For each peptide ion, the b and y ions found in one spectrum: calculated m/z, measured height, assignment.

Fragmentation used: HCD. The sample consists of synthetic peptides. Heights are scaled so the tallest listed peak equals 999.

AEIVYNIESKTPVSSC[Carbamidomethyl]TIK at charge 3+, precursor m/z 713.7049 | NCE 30
147.11 526 y1
201.09 238 b2
314.17 701 b3
446.23 156 y8²⁺
608.31 173 y5
695.34 496 y6
725.38 315 y13²⁺
782.41 297 y14²⁺
863.94 391 y15²⁺
891.46 999 y8
913.47 216 y16²⁺
970.01 146 y17²⁺
992.51 541 y9
1207.64 311 y11
1336.68 179 y12

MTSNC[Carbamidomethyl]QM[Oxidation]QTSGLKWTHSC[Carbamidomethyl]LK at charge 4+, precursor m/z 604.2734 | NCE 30
147.11 505 y1
233.10 627 b2
507.26 288 y4
530.27 184 y8²⁺
615.33 554 y10²⁺
658.84 982 y11²⁺
660.97 361 y16³⁺
698.99 195 y17³⁺
709.37 999 y12²⁺
728.00 299 y18³⁺
745.37 187 y6
773.40 595 y13²⁺
846.91 451 y14²⁺
931.45 343 y7
990.96 432 y16²⁺

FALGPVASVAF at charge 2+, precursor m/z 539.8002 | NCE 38
166.09 999 y1
219.11 178 b2
237.12 347 y2
332.20 37 b3
389.22 52 b4
486.27 59 b5
585.34 111 b6
656.38 75 b7
743.41 32 b8

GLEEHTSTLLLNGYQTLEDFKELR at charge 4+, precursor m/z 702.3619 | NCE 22
171.11 40 b2
175.12 16 y1
288.20 24 y2
300.16 10 b3
428.20 10 b8²⁺
481.25 14 y11³⁺
484.74 173 b9²⁺
525.28 18 y8²⁺
538.27 92 y13³⁺
541.28 402 b10²⁺
575.81 65 y9²⁺
575.97 154 y14³⁺
597.82 254 b11²⁺
613.66 113 y15³⁺
639.84 125 y10²⁺
651.35 16 y16³⁺
654.84 89 b12²⁺
683.35 88 b13²⁺
721.37 175 y11²⁺
749.88 491 y12²⁺
764.89 266 b14²⁺
793.42 20 y20³⁺
806.90 999 y13²⁺
828.92 157 b15²⁺
840.41 19 b22³⁺
863.44 463 y14²⁺
879.44 52 b16²⁺
879.44 52 y22³⁺
919.99 129 y15²⁺
968.47 253 b9
976.53 21 y16²⁺
1081.55 258 b10
1194.64 47 b11

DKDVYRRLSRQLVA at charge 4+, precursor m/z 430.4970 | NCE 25
189.12 19 y2
244.13 31 b2
359.16 152 b3
421.25 23 y10³⁺
454.28 748 y11³⁺
492.62 999 y12³⁺
510.95 92 b12³⁺
535.32 333 y13³⁺
543.98 150 b13³⁺

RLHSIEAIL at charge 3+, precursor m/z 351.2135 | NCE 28
132.10 624 y1
204.13 44 b3²⁺
247.65 273 b4²⁺
270.19 24 b2
304.19 189 b5²⁺
368.71 999 b6²⁺
404.23 426 b7²⁺
407.25 157 b3
494.28 377 b4
607.37 117 b5
736.41 535 b6
807.45 585 b7

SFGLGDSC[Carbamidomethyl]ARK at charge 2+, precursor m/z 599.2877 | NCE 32
147.11 292 y1
235.11 414 b2
292.13 943 b3
303.21 34 y2
311.16 27 y5²⁺
368.67 18 y6²⁺
374.25 35 y3
397.18 160 y7²⁺
405.21 59 b4
453.73 222 y8²⁺
462.23 9 b5
482.24 656 y9²⁺
526.23 8 b10²⁺
534.28 55 y4
555.77 243 y10²⁺
577.26 17 b6
621.31 398 y5
736.34 176 y6
793.36 999 y7
824.32 71 b8
906.45 137 y8
963.47 682 y9

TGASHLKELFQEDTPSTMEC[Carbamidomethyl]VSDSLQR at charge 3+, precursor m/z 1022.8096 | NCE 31
159.08 87 b2
175.12 236 y1
230.11 73 b3
303.18 139 y2
317.15 36 b4
416.26 38 y3
454.20 133 b5
482.73 37 y8²⁺
503.29 580 y4
542.79 57 b10²⁺
567.29 397 b6
606.82 169 b11²⁺
618.32 182 y5
671.34 106 b12²⁺
695.38 104 b7
705.35 718 y6
728.86 379 b13²⁺
755.34 621 y13²⁺
779.38 304 b14²⁺
804.42 359 y7
805.86 88 y14²⁺
824.43 141 b8
827.91 48 b15²⁺
871.42 52 b16²⁺
937.51 253 b9
964.45 602 y8
987.47 51 b18²⁺
1084.58 255 b10
1093.49 658 y9
1212.64 156 b11
1224.53 474 y10
1325.58 345 y11
1341.68 114 b12
1412.61 314 y12
1456.71 160 b13
1509.67 999 y13
1557.75 235 b14
1610.71 83 y14
1725.74 60 y15

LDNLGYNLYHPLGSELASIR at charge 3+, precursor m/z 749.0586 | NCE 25
175.12 40 y1
229.12 267 b2
343.16 320 b3
456.25 78 b4
521.80 70 y10²⁺
590.33 80 y11²⁺
671.86 43 y12²⁺
676.33 42 b6
728.40 98 y13²⁺
785.42 218 y14²⁺
866.95 200 y15²⁺
895.47 999 y16²⁺
900.45 41 b16²⁺
952.01 149 y17²⁺
1009.03 144 y18²⁺
1042.59 149 y10
1066.52 119 b9
1066.54 119 y19²⁺
1179.65 42 y11